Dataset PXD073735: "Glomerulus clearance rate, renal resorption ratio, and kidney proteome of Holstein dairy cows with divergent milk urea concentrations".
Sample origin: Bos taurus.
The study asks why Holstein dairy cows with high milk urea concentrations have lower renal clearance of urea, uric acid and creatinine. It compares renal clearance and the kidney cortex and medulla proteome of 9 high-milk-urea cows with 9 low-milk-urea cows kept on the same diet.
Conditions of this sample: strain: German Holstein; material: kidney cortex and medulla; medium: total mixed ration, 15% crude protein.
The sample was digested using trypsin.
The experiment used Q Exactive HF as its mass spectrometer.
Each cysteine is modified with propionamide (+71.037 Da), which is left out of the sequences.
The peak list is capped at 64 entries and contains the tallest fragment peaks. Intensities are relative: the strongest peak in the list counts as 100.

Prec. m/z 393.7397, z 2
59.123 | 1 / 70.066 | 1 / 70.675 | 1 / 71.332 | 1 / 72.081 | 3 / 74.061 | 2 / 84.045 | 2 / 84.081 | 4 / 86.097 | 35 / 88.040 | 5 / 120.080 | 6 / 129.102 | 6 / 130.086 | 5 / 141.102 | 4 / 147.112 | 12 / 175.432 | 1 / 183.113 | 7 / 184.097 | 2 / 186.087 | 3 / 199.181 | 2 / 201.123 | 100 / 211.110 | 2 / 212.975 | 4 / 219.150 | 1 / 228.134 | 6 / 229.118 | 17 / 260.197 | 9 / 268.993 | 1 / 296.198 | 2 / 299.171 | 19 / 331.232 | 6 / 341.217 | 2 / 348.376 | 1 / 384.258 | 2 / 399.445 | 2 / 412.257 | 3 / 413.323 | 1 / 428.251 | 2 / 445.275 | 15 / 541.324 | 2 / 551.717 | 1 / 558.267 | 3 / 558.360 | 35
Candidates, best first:
1. DLLNALK [95%]
Modifications: none
Elemental formula: C35H63N9O11
Theoretical neutral mass: 785.4647 Da
Precursor error: +0.2 ppm
Matched intensity: 84%
Measured neutral mass: 785.465 Da
Stretches of unproven order: D1-L2
Peaks accounted for: immonium K-NH3 84.081; immonium L/I 86.097; a(1) 88.040; y(1)-H2O 129.102; y(1)-NH3 130.086; y(1) 147.112; internal-NA 186.087; a(2) 201.123; b(2)-H2O 211.110; internal-LN 228.134; b(2) 229.118; y(2) 260.197; internal-LNA 299.171; y(3) 331.232; internal-LLN 341.217; internal-LLNA 412.257; y(4)-NH3 428.251; y(4) 445.275; y(5) 558.360